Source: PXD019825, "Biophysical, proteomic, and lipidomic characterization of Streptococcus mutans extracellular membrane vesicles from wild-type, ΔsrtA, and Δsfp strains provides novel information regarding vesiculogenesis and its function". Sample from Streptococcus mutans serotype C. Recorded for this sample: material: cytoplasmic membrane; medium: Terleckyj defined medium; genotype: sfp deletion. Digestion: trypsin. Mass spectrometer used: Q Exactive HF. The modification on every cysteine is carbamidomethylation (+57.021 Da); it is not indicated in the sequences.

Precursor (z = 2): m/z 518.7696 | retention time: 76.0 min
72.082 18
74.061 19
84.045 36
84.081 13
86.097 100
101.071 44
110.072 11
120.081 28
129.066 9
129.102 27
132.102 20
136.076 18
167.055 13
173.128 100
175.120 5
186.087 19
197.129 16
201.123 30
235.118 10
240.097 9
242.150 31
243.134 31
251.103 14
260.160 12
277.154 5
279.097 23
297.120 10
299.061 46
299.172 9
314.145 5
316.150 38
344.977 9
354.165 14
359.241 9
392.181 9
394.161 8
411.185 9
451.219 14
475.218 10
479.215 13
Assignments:
132.10  y1
260.16  y2
201.12  b2
316.15  b3
479.22  b4
242.15  y2-H2O
243.13  y2-NH3
74.06  a1
173.13  a2
451.22  a4
186.09  int GQ
251.10  int DY-CO
277.15  int YL
279.10  int DY
299.17  int LGQ
314.15  int GQQ
392.18  int DYL
72.08  immonium V
84.05  immonium Q-NH3
86.10  immonium L/I
101.07  immonium Q
136.08  immonium Y
Likeliest peptide: TVDYLGQQL, probability 0.99
Modifications: none
Monoisotopic mass: 1035.5237 Da
Precursor mass error: +0.9 ppm
From protein: Glycerol dehydrogenase (IGS65_001785, A0AAX1K409)
Organism: Streptococcus mutans
Observed mass: 1035.525 Da